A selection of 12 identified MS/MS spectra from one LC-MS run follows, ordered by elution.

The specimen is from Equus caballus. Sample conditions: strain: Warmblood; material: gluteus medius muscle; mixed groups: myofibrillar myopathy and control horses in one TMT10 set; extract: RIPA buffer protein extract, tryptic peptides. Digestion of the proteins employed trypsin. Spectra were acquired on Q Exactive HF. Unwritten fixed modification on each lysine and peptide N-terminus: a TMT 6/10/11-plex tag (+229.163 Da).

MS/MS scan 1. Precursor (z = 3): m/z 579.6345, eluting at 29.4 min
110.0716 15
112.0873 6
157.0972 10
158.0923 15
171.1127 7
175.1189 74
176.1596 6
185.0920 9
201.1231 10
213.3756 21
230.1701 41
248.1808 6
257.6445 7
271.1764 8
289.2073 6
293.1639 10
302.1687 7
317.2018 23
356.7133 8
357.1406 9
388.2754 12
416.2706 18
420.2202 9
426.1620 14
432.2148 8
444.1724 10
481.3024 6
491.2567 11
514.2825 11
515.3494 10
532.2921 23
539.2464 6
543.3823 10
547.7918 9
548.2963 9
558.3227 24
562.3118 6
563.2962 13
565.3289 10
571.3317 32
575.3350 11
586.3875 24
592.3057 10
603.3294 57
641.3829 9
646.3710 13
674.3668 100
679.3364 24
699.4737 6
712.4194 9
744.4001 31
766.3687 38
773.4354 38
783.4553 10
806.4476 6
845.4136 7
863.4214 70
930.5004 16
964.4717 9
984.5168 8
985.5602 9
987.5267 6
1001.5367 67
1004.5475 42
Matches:
  SQSAAVTPSSTASSAR (prob. 0.99)
Monoisotopic mass: 1735.8903 Da
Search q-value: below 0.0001
Ions assigned: 112.09 (immonium R-NH3) | 157.10 (internal-PS-CO) | 158.09 (y(1)-NH3) | 171.11 (internal-AV) | 175.12 (y(1)) | 185.09 (internal-PS) | 201.12 (internal-VT) | 230.17 (whole tag) | 289.21 (a(1)) | 317.20 (b(1)) | 420.22 (y(4)) | 432.21 (y(9)(2+)) | 491.26 (y(5)) | 514.28 (b(3)-H2O) | 532.29 (b(3)) | 575.34 (a(4)) | 592.31 (y(6)) | 603.33 (b(4)) | 646.37 (a(5)) | 674.37 (b(5)) | 679.34 (y(7)) | 766.37 (y(8)) | 773.44 (b(6)) | 845.41 (y(9)-H2O) | 863.42 (y(9)) | 964.47 (y(10))

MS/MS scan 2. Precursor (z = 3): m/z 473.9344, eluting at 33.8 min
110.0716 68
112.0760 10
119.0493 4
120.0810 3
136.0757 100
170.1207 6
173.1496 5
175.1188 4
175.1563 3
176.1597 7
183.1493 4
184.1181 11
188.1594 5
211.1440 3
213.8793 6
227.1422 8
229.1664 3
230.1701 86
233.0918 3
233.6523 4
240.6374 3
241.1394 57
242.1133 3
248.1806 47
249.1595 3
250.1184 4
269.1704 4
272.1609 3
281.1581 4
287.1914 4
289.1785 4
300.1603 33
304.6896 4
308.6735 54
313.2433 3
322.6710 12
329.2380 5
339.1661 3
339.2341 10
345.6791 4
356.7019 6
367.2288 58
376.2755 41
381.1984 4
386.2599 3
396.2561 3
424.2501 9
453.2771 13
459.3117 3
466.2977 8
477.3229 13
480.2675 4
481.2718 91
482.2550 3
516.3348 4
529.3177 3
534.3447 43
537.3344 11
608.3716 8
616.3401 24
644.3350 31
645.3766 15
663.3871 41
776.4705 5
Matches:
  HNYIEGTK (prob. 0.99)
Monoisotopic mass: 1418.7924 Da
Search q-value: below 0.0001
Ions assigned: 110.07 (immonium H) | 136.08 (immonium Y) | 184.12 (b(1)(2+)) | 230.17 (whole tag) | 241.14 (b(2)(2+)) | 300.16 (internal-IEG) | 322.67 (b(3)(2+)) | 339.23 (a(1)) | 367.23 (b(1)) | 376.28 (y(1)) | 453.28 (a(2)) | 459.31 (y(2)-H2O) | 477.32 (y(2)) | 481.27 (b(2)) | 516.33 (y(3)-H2O) | 534.34 (y(3)) | 616.34 (a(3)) | 644.34 (b(3)) | 645.38 (y(4)-H2O) | 663.39 (y(4)) | 776.47 (y(5))

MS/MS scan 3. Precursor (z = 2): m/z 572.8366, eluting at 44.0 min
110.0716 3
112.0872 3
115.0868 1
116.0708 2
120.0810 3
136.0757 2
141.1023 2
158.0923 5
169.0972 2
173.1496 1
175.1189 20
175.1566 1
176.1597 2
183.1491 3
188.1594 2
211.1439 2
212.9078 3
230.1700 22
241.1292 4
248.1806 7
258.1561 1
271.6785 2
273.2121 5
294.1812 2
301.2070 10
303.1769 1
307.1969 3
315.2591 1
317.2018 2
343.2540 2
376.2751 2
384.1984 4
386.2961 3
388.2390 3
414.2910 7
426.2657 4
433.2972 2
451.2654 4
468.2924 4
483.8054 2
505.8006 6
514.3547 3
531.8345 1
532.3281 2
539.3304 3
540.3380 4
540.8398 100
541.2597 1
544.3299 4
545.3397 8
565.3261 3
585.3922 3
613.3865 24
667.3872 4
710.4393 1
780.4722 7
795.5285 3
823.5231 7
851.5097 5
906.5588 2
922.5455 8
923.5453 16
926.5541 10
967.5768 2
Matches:
  ALQAPLM[Oxidation]R (prob. 0.99)
Monoisotopic mass: 1143.6637 Da
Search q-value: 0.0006
Ions assigned: 112.09 (immonium R-NH3) | 158.09 (y(1)-NH3) | 175.12 (y(1)) | 230.17 (whole tag) | 258.16 (y(2)-CH4SO) | 273.21 (a(1)) | 301.21 (b(1)) | 386.30 (a(2)) | 414.29 (b(2)) | 468.29 (y(4)-CH4SO) | 514.35 (a(3)) | 539.33 (y(5)-CH4SO) | 540.84 (p-CH4SO(2+)) | 585.39 (a(4)) | 613.39 (b(4)) | 667.39 (y(6)-CH4SO) | 710.44 (b(5)) | 780.47 (y(7)-CH4SO) | 795.53 (a(6)) | 823.52 (b(6)) | 906.56 (b(7)-CH4SO)

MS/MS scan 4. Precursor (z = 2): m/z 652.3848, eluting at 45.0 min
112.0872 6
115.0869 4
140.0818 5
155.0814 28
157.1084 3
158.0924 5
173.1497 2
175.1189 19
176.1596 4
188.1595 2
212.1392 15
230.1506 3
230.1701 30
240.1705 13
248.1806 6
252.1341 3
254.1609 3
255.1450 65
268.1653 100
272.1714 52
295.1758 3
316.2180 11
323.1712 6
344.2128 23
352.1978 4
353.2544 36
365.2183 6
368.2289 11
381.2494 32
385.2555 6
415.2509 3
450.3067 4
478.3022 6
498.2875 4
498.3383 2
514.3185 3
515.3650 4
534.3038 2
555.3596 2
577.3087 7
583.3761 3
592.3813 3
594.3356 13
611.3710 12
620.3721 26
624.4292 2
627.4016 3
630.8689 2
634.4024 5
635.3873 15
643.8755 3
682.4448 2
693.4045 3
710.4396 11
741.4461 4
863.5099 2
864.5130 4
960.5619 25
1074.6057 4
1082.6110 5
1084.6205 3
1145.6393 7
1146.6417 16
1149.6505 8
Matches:
  NPGLVPGPAPR (prob. 0.99)
Monoisotopic mass: 1302.7611 Da
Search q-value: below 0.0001
Ions assigned: 112.09 (immonium R-NH3) | 157.11 (y(1)-H2O) | 158.09 (y(1)-NH3) | 175.12 (y(1)) | 230.17 (whole tag) | 252.13 (internal-PGP) | 254.16 (y(2)-H2O) | 255.15 (y(2)-NH3) | 268.17 (internal-PGL) | 272.17 (y(2)) | 316.22 (a(1)) | 323.17 (internal-PGPA) | 344.21 (b(1)) | 498.29 (b(3)) | 577.31 (y(6)-NH3) | 583.38 (a(4)) | 594.34 (y(6)) | 611.37 (b(4)) | 643.88 (p-NH3(2+)) | 682.44 (a(5)) | 693.40 (y(7)) | 710.44 (b(5)) | 863.51 (y(9)) | 864.51 (b(7)) | 960.56 (y(10))

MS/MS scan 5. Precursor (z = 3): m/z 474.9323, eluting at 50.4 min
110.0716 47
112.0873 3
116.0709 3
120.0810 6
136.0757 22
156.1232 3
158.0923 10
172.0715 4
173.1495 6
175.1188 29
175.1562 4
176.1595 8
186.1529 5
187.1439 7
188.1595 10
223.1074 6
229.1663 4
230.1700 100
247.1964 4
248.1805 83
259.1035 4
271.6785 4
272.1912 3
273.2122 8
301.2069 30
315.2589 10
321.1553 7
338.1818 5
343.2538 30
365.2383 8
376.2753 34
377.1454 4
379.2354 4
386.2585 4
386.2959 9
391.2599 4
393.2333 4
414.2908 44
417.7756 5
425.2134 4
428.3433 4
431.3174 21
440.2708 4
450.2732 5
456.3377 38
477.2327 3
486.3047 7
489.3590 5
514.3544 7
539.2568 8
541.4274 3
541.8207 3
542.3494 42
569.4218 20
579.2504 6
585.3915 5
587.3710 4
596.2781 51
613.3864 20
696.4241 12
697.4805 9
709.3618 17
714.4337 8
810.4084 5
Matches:
  ALQATIGNSYR (prob. 0.99)
Monoisotopic mass: 1421.7830 Da
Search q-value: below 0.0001
Ions assigned: 112.09 (immonium R-NH3) | 136.08 (immonium Y) | 158.09 (y(1)-NH3) | 175.12 (y(1)) | 230.17 (whole tag) | 259.10 (internal-GNS) | 273.21 (a(1)) | 301.21 (b(1)) | 321.16 (y(2)-NH3) | 338.18 (y(2)) | 386.30 (a(2)) | 414.29 (b(2)) | 425.21 (y(3)) | 514.35 (a(3)) | 539.26 (y(4)) | 542.35 (b(3)) | 579.25 (y(5)-NH3) | 585.39 (a(4)) | 596.28 (y(5)) | 613.39 (b(4)) | 696.42 (b(5)-H2O) | 709.36 (y(6)) | 714.43 (b(5)) | 810.41 (y(7))

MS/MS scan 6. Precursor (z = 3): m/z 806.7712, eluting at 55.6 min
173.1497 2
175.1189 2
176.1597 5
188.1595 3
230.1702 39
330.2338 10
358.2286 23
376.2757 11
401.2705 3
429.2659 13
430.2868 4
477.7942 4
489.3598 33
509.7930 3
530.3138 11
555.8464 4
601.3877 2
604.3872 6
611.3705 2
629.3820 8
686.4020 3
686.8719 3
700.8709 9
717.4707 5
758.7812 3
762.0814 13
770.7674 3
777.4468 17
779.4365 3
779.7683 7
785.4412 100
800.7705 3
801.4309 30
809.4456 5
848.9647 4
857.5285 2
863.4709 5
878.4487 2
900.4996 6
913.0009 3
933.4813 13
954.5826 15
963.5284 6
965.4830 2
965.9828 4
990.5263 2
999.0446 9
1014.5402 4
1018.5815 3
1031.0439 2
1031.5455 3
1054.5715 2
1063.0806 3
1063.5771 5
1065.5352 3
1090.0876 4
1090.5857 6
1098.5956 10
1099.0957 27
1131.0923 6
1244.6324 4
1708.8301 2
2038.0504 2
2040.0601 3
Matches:
  QATVGDVNTERPGM[Oxidation]LDLK (prob. 0.99)
Monoisotopic mass: 2417.2990 Da
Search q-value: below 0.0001
Ions assigned: 230.17 (whole tag) | 330.23 (a(1)) | 358.23 (b(1)) | 376.28 (y(1)) | 401.27 (a(2)) | 429.27 (b(2)) | 477.79 (y(7)-CH4SO(2+)) | 489.36 (y(2)) | 509.79 (y(7)(2+)) | 530.31 (b(3)) | 601.39 (a(4)) | 604.39 (y(3)) | 611.37 (b(4)-H2O) | 629.38 (b(4)) | 686.40 (b(5)) | 700.87 (b(11)(2+)) | 717.47 (y(4)) | 777.45 (y(12)-CH4SO(2+)) | 785.44 (p-CH4SO(3+)) | 800.77 (p-H2O(3+)) | 801.43 (b(6)) | 809.45 (y(12)(2+)) | 857.53 (y(6)-CH4SO) | 900.50 (b(7)) | 954.58 (y(7)-CH4SO) | 965.48 (b(16)(2+)) | 965.98 (b(16)(2+) M+1) | 999.04 (y(17)-CH4SO(2+)) | 1014.54 (b(8)) | 1018.58 (y(7)) | 1031.04 (y(17)(2+)) | 1031.55 (y(17)(2+) M+1) | 1244.63 (b(10))

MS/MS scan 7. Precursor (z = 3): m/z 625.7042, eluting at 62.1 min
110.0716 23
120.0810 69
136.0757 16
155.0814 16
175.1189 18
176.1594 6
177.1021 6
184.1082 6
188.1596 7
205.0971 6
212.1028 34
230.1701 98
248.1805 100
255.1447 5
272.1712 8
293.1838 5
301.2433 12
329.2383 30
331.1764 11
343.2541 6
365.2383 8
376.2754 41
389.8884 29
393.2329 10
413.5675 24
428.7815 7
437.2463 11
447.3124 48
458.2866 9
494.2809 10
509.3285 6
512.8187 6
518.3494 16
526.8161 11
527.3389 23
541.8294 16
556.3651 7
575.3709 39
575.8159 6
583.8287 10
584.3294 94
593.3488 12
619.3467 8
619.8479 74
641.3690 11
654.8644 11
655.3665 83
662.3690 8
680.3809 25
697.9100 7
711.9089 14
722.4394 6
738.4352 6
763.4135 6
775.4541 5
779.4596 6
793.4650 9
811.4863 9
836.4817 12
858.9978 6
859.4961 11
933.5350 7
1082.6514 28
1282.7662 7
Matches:
  YTVSIPENLKPR (prob. 0.90)
Monoisotopic mass: 1874.1031 Da
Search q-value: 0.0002
Ions assigned: 136.08 (immonium Y) | 175.12 (y(1)) | 230.17 (whole tag) | 255.14 (y(2)-NH3) | 272.17 (y(2)) | 365.24 (a(1)) | 393.23 (b(1)) | 428.78 (y(5)(2+)) | 494.28 (b(2)) | 541.83 (y(7)(2+)) | 593.35 (b(3)) | 662.37 (b(4)-H2O) | 680.38 (b(4)) | 775.45 (b(5)-H2O) | 793.47 (b(5)) | 1082.65 (y(7)) | 1282.77 (y(9))

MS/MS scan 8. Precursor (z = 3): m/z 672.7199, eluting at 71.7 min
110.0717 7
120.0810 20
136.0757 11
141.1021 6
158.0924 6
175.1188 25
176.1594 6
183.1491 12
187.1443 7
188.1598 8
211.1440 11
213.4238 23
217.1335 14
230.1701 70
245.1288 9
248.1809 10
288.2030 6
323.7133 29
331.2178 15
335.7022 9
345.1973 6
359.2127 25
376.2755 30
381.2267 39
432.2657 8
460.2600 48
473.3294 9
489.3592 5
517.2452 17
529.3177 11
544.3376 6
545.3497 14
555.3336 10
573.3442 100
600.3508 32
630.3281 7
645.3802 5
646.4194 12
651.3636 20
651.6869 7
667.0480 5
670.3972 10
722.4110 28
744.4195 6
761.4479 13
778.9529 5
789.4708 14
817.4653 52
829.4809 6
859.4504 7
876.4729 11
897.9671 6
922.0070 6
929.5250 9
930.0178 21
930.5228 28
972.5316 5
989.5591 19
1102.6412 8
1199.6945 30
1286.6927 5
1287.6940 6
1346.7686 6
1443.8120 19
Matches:
  ETLPFPIIDDKNR (prob. 0.99)
Monoisotopic mass: 2015.1457 Da
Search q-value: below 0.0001
Ions assigned: 120.08 (immonium F) | 158.09 (y(1)-NH3) | 175.12 (y(1)) | 183.15 (internal-LP-CO) | 211.14 (internal-LP) | 217.13 (internal-PF-CO) | 230.17 (whole tag) | 245.13 (internal-PF) | 323.71 (y(3)(2+)) | 331.22 (a(1)) | 359.21 (b(1)) | 381.23 (y(4)(2+)) | 432.27 (a(2)) | 460.26 (b(2)) | 545.35 (a(3)) | 555.33 (b(3)-H2O) | 573.34 (b(3)) | 600.35 (y(8)(2+)) | 646.42 (y(3)) | 667.05 (p-NH3(3+)) | 670.40 (b(4)) | 722.41 (y(10)(2+)) | 744.42 (y(4)-NH3) | 761.45 (y(4)) | 778.95 (y(11)(2+)) | 789.47 (a(5)) | 817.47 (b(5)) | 829.48 (y(12)(2+)) | 859.45 (y(5)-NH3) | 876.47 (y(5)) | 972.53 (y(6)-NH3) | 989.56 (y(6)) | 1102.64 (y(7)) | 1199.69 (y(8)) | 1346.77 (y(9)) | 1443.81 (y(10))

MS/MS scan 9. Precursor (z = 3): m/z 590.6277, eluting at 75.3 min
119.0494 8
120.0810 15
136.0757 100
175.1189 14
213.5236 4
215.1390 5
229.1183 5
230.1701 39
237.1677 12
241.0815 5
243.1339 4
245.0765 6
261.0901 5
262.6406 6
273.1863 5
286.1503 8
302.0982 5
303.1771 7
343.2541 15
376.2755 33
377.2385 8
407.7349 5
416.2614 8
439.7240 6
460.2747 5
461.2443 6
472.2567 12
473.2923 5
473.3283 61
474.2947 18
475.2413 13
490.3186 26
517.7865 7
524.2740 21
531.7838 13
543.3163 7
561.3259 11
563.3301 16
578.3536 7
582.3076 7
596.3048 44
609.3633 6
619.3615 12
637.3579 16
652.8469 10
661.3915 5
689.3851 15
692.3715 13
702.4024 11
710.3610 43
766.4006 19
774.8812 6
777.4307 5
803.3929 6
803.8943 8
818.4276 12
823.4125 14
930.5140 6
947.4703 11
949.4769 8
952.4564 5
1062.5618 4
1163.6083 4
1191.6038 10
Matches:
  LMSQEEMEFIQR (prob. 0.99)
Monoisotopic mass: 1768.8691 Da
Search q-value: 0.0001
Ions assigned: 120.08 (immonium F) | 175.12 (y(1)) | 230.17 (whole tag) | 286.15 (y(2)-NH3) | 303.18 (y(2)) | 343.25 (b(1)) | 416.26 (y(3)) | 474.29 (b(2)) | 543.32 (b(3)-H2O) | 561.33 (b(3)) | 563.33 (y(4)) | 661.39 (a(4)) | 689.39 (b(4)) | 692.37 (y(5)) | 818.43 (b(5)) | 823.41 (y(6)) | 947.47 (b(6)) | 952.46 (y(7))
Probable second peptide in the scan: FM[Oxidation]IELDGTENK (3+), giving 376.28 (y(1)) | 490.32 (y(2)) | 524.27 (b(2)) | 619.36 (y(3)) | 637.36 (b(3)) | 766.40 (b(4)) | 777.43 (y(5))

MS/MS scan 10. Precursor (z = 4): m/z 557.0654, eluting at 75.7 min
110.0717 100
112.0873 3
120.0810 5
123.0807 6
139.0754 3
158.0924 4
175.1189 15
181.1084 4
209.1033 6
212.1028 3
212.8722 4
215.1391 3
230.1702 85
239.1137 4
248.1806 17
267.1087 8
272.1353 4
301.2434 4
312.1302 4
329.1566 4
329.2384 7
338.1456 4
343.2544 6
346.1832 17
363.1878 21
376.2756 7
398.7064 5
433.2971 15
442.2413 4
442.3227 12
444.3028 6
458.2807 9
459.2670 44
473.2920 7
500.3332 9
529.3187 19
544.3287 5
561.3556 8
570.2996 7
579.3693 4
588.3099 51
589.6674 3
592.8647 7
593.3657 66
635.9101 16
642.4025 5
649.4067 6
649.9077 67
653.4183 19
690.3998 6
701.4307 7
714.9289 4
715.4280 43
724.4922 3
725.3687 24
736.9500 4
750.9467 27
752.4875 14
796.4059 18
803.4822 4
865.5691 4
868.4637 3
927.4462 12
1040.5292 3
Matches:
  VEAIKDALMAHELGNR (prob. 0.99)
Monoisotopic mass: 2224.2404 Da
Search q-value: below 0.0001
Ions assigned: 110.07 (immonium H) | 112.09 (immonium R-NH3) | 158.09 (y(1)-NH3) | 175.12 (y(1)) | 181.11 (internal-AH-CO) | 209.10 (internal-AH) | 230.17 (whole tag) | 239.11 (internal-HE-CO) | 267.11 (internal-HE) | 272.14 (y(2)-NH3) | 301.24 (a(1)) | 329.16 (y(3)-NH3) | 329.24 (b(1)) | 338.15 (internal-AHE) | 346.18 (y(3)) | 363.19 (y(6)(2+)) | 398.71 (y(7)(2+)) | 442.24 (y(4)-NH3) | 458.28 (b(2)) | 459.27 (y(4)) | 473.29 (internal-KD) | 500.33 (b(5)(2+)) | 529.32 (b(3)) | 544.33 (internal-KDA) | 570.30 (y(5)-H2O) | 588.31 (y(5)) | 589.67 (b(12)(3+)) | 593.37 (b(7)(2+)) | 642.40 (b(4)) | 649.91 (b(8)(2+)) | 715.43 (b(9)(2+)) | 725.37 (y(6)) | 750.95 (b(10)(2+)) | 796.41 (y(7)) | 927.45 (y(8)) | 1040.53 (y(9))
Probable second peptide in the scan: IVPNVLLEQGK (3+), giving 376.28 (y(1)) | 433.30 (y(2)) | 442.32 (b(2)) | 561.36 (y(3)) | 653.42 (b(4)) | 690.40 (y(4)) | 752.49 (b(5)) | 803.48 (y(5)) | 865.57 (b(6))

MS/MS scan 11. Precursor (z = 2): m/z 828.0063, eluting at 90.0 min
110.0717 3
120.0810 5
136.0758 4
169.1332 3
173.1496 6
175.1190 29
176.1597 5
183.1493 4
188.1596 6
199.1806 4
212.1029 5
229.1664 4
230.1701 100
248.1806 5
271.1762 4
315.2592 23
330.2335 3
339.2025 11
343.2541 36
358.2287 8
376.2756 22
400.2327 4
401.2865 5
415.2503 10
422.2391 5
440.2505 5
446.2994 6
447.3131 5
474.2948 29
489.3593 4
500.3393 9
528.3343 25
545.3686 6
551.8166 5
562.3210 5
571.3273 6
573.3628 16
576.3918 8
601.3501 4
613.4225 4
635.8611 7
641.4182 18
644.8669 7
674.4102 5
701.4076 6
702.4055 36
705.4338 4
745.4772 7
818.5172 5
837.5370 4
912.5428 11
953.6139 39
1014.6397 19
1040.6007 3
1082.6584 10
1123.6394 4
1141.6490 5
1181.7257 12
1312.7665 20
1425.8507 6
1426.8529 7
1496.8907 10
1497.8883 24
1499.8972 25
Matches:
  LMVEPLQTILIR (prob. 0.99)
Monoisotopic mass: 1654.0054 Da
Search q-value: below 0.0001
Ions assigned: 175.12 (y(1)) | 230.17 (whole tag) | 271.18 (y(2)-NH3) | 315.26 (a(1)) | 339.20 (internal-PLQ) | 343.25 (b(1)) | 401.29 (y(3)) | 440.25 (internal-PLQT) | 446.30 (a(2)) | 474.29 (b(2)) | 545.37 (a(3)) | 573.36 (b(3)) | 674.41 (a(4)) | 702.41 (b(4)) | 912.54 (b(6)) | 953.61 (y(8)) | 1040.60 (b(7)) | 1082.66 (y(9)) | 1123.64 (b(8)-H2O) | 1141.65 (b(8)) | 1181.73 (y(10)) | 1312.77 (y(11))
Probable second peptide in the scan: QGLLPVLESLK (2+), giving 376.28 (y(1)) | 415.25 (b(2)) | 489.36 (y(2)) | 528.33 (b(3)) | 576.39 (y(3)) | 641.42 (b(4)) | 705.43 (y(4)) | 818.52 (y(5)) | 837.54 (b(6)) | 1014.64 (y(7))

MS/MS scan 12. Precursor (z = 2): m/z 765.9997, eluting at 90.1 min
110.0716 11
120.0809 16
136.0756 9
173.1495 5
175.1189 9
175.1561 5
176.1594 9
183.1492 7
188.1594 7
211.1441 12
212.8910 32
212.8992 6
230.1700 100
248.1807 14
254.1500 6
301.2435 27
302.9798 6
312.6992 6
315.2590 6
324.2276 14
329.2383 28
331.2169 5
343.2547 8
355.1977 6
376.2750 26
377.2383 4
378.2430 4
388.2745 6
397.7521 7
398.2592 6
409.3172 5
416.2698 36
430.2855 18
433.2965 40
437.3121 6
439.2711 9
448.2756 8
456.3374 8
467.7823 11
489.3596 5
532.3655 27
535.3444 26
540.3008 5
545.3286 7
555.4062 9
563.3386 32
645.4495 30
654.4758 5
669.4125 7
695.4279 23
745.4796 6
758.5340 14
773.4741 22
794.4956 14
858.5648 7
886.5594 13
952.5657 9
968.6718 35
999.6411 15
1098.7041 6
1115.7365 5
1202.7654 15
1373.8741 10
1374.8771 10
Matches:
  VSFPLILVGK (prob. 0.99)
Monoisotopic mass: 1529.9951 Da
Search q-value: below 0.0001
Ions assigned: 120.08 (immonium F) | 183.15 (internal-PL-CO) | 211.14 (internal-PL) | 230.17 (whole tag) | 301.24 (a(1)) | 324.23 (internal-PLI) | 329.24 (b(1)) | 376.28 (y(1)) | 388.27 (a(2)) | 398.26 (b(2)-H2O) | 416.27 (b(2)) | 433.30 (y(2)) | 437.31 (internal-PLIL) | 532.37 (y(3)) | 535.34 (a(3)) | 545.33 (b(3)-H2O) | 563.34 (b(3)) | 645.45 (y(4)) | 745.48 (a(5)) | 758.53 (y(5)) | 773.47 (b(5)) | 858.56 (a(6)) | 886.56 (b(6)) | 968.67 (y(7)) | 999.64 (b(7)) | 1098.70 (b(8)) | 1115.74 (y(8)) | 1202.77 (y(9))